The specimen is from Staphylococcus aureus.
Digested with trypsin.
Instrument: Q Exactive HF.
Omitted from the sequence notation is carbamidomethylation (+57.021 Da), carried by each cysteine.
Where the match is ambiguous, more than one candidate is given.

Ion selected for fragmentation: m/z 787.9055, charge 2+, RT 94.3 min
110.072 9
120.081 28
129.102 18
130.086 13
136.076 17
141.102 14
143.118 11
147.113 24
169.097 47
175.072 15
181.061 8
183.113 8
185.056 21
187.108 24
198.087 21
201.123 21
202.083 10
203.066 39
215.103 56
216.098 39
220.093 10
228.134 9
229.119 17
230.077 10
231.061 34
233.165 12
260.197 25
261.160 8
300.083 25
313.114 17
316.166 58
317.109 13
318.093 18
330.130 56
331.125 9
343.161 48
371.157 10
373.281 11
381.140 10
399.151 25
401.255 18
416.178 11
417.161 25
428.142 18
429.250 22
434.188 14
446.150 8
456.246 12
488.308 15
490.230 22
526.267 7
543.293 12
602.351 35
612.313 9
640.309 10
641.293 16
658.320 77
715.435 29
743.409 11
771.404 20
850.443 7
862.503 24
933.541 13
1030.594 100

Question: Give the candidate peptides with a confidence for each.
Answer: VDDSQPAFINDILK [confident]

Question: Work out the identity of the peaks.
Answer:
120.08  F immonium
129.10  y1-18
130.09  y1-17
147.11  y1
187.11  a2
215.10  b2
260.20  y2
300.08  internal-DDS-18
313.11  internal-DSQ-18
316.17  internal-PAF
318.09  internal-DDS
330.13  b3
331.13  internal-DSQ
343.16  internal-IND
373.28  y3
399.15  b4-18
417.16  b4
429.25  internal-PAFI
446.15  internal-DDSQ
456.25  internal-INDI
488.31  y4
490.23  internal-FIND
543.29  internal-PAFIN
602.35  y5
658.32  internal-PAFIND
715.44  y6
862.50  y7
933.54  y8
1030.59  y9

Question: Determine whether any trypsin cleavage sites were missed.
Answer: It has none.